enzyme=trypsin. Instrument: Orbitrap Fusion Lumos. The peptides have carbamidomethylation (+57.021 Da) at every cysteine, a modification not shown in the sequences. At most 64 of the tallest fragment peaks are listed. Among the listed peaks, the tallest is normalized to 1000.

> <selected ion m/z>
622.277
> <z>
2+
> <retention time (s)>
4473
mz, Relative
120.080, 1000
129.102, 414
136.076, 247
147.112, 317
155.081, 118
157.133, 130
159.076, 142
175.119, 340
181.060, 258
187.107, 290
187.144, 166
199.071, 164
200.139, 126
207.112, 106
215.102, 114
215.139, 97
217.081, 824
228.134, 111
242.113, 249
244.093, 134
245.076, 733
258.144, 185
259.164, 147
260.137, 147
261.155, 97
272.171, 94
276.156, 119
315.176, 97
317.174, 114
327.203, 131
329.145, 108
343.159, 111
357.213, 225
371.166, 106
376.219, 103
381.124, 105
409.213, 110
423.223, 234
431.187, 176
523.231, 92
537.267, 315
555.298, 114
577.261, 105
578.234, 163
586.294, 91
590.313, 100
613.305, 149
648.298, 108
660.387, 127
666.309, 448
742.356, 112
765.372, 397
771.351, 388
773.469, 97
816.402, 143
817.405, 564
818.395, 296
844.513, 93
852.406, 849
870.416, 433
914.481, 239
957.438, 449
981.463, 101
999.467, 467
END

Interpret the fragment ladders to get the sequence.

The precursor appears at m/z 622.277 with charge 2+; its neutral mass is 1242.539 Da.

The y series goes from the C-terminus, and its starting value is water plus a proton (19.018):
y1 147.112: +128.094 = K
y2 276.156: +129.044 = E
y3 423.223: +147.067 = F
y4 537.267: +114.044 = N
y5 666.309: +129.042 = E
y6 765.372: +99.063 = V
y7 852.406: +87.034 = S
y8 999.467: +147.061 = F
The last y ion falls 244.08 short of MH+, which corresponds to a gap that could be D + E, or M(+15.99) + P

Stepping through the b ions from the N-terminus, beginning from a proton (1.007):
b2 245.076: +244.069 = a gap that could be D + E, or M(+15.99) + P
b? 578.234: +333.158 = a gap that could be F + W

What the steps support is [gap 244.069]FSVENFEK; they leave the rest open.

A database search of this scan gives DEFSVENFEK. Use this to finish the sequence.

244.069 Da is DE, whose residues add up to 244.070.
Calculated mass 1242.540 Da; observed 1242.539 Da.

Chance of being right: 0.99
Identified fragments: 120.080 -> imm(F); 129.102 -> y1-H2O; 147.112 -> y1; 187.107 -> internal SV; 217.081 -> a2; 244.093 -> internal EN; 245.076 -> b2; 258.144 -> y2-H2O; 276.156 -> y2; 343.159 -> internal VEN; 423.223 -> y3; 537.267 -> y4; 578.234 -> b5; 648.298 -> y5-H2O; 666.309 -> y5; 765.372 -> y6; 852.406 -> y7; 981.463 -> y8-H2O; 999.467 -> y8